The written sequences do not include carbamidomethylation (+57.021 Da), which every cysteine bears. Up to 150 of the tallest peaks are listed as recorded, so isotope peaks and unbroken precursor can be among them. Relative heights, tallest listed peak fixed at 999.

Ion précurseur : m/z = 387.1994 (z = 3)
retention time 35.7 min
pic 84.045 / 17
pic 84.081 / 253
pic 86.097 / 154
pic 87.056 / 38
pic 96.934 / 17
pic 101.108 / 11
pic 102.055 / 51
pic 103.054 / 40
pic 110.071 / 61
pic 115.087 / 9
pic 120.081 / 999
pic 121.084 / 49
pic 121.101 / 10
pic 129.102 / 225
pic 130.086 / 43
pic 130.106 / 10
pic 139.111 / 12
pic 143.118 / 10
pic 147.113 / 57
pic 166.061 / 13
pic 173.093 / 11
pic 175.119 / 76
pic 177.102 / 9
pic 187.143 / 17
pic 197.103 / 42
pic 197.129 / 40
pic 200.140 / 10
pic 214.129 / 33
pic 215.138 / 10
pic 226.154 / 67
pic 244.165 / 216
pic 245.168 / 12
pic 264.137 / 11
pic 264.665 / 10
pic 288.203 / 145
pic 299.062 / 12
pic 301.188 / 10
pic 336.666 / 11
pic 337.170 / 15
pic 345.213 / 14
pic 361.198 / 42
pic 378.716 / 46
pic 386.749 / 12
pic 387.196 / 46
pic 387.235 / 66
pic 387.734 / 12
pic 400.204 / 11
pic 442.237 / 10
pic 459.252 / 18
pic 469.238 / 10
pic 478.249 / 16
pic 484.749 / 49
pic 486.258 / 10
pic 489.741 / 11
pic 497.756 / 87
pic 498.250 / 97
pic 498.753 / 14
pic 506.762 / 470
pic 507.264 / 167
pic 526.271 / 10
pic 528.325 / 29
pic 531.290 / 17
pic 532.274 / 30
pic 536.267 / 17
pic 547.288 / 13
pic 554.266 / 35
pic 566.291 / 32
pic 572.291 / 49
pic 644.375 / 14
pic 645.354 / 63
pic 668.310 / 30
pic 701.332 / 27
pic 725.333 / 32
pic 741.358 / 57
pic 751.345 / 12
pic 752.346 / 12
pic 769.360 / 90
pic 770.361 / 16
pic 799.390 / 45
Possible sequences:
1. FGRPNENTPK (near certain)
Mods: none
Intensity explained: 68%
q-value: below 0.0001
Measured neutral mass: 1158.576 Da
Order taken from the database: P4-N5
Assignments: Imm-F at 120.081; y9++ at 506.762; Imm-K-NH3 at 84.081; y1-H2O at 129.102; y2 at 244.165; y9++ isotope at 507.264; y9-NH3++ at 498.250; y9-H2O++ at 497.756; y2-H2O at 226.154; y1 at 147.113; Imm-E at 102.055; b5 at 572.291; Imm-F isotope at 121.084; precursor+++ at 387.196; y7 at 799.390; y1-NH3 at 130.086; b3 at 361.198; Imm-N at 87.056; GR internal at 214.129; b6 at 701.332; y4 at 459.252; Imm-E-H2O at 84.045; y8++ at 478.249; y3 at 345.213; y9-NH3++ isotope at 498.753; y2 isotope at 245.168; Imm-K at 101.108; y7++ at 400.204; y8-H2O++ at 469.238; y1-H2O isotope at 130.106; a2 at 177.102

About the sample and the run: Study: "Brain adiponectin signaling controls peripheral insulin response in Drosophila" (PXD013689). Source organism: Drosophila melanogaster. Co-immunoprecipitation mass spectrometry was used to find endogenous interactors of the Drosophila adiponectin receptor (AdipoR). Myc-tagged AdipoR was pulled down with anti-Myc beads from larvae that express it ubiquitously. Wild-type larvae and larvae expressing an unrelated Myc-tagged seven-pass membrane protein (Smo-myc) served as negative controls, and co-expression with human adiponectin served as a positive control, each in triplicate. Recorded for this sample: material: whole larvae lysate; extract: anti-Myc immunoprecipitation. Digested with trypsin. Recorded on Q Exactive.